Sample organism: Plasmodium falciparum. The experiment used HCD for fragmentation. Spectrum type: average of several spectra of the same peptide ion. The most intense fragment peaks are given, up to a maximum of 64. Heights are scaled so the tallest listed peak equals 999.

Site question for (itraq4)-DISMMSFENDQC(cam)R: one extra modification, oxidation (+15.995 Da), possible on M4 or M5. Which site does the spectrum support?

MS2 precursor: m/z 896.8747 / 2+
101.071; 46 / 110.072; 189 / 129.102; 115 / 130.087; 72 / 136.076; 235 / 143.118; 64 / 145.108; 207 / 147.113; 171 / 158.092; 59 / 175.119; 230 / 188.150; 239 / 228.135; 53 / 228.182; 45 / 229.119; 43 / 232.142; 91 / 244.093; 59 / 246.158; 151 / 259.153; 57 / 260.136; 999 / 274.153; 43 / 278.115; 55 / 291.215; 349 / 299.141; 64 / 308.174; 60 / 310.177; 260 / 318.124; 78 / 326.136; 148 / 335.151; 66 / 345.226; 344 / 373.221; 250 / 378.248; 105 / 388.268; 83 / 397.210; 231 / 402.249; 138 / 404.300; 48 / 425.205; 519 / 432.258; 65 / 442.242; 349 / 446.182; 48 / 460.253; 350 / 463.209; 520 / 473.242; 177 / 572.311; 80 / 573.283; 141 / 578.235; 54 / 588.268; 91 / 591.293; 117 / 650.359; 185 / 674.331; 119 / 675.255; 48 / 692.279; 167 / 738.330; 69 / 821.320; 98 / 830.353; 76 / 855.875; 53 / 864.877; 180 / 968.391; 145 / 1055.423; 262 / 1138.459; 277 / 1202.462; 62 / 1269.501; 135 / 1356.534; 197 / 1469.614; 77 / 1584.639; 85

M5 is the site: (itraq4)-DISMM(ox)SFENDQC(cam)R. Compatible with b4+ at 591.293 and y9+ at 1202.462: M5. Not compatible: M4.

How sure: high, 99%
Fragment ions:
ion	m/z
y1+	175.119
y2+	335.151
y3+	463.209
y4+	578.235
y5+	692.279
y6+	821.320
y7+	968.391
y8+	1055.423
y9+	1202.462
b1+	260.136
b2+	373.221
b3+	460.253
b4+	591.293
b5+	738.330
y1-NH3+	158.092
y2-NH3+	318.124
y3-NH3+	446.182
y5-NH3+	675.255
y9-CH4SO+	1138.459
y10-CH4SO+	1269.501
y11-CH4SO+	1356.534
y12-CH4SO+	1469.614
b3-H2O+	442.242
b4-H2O+	573.283
b5-CH4SO+	674.331
a1+	232.142
a2+	345.226
a3+	432.258
precursor-CH4SO++	864.877
int EN	244.093
immonium Q	101.071
intact tag	145.108